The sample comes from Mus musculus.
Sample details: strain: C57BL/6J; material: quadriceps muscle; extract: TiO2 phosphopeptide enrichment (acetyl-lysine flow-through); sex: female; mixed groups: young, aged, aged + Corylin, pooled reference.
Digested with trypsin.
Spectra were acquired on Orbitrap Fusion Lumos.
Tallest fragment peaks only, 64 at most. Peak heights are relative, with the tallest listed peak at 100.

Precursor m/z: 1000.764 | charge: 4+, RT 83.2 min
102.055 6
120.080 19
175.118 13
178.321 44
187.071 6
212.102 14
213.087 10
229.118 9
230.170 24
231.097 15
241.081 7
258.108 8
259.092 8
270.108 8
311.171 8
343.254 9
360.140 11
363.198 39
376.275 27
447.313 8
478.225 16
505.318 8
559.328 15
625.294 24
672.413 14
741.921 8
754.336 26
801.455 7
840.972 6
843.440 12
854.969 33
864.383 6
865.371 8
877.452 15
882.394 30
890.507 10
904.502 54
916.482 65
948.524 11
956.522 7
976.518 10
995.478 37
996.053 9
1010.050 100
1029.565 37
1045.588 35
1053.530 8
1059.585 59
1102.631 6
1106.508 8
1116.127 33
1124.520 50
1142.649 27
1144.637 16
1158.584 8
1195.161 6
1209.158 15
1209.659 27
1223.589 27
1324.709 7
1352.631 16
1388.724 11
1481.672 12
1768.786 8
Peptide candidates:
1) (tmt)-LSELEDLLPSRPEVPNVIGETEEVELQEFDSTR with an M+1 precursor (highly likely, 90%)
Modifications: a TMT 6/10/11-plex tag on the N-terminus
Chemical formula: C171[13C]4H281N42[15N]O63
Monoisotopic mass: 3998.0211 Da
Explained intensity: 80%
Residues the ladder does not order: S2-E3, P9-R11, P12-E13, P15-N16, S31-T32
Ions assigned: {"175.12": "y1", "363.20": "y3", "478.23": "y4", "625.29": "y5", "754.34": "y6", "882.39": "y7", "995.48": "y8", "1124.52": "y9", "1223.59": "y10", "1352.63": "y11", "1481.67": "y12", "1768.79": "y15", "343.25": "b1", "559.33": "b3", "672.41": "b4", "801.46": "b5", "916.48": "b6", "1029.57": "b7", "1142.65": "b8", "741.92": "b11++", "854.97": "b13++", "904.50": "b14++", "1010.05": "b16++", "1059.59": "b17++", "1116.13": "b18++", "1144.64": "b19++", "1209.16": "b20++", "1388.72": "b23++", "864.38": "y7-H2O", "865.37": "y7-NH3", "1106.51": "y9-H2O", "187.07": "internal GE", "212.10": "internal PN", "213.09": "internal ET-H2O", "229.12": "internal DL", "231.10": "internal ET", "241.08": "internal EE-H2O", "258.11": "internal QE", "259.09": "internal EE", "311.17": "internal VPN", "360.14": "internal ETE", "102.06": "imm(E)", "120.08": "imm(F)", "230.17": "whole tag", "1209.66": "b20++ isotope"}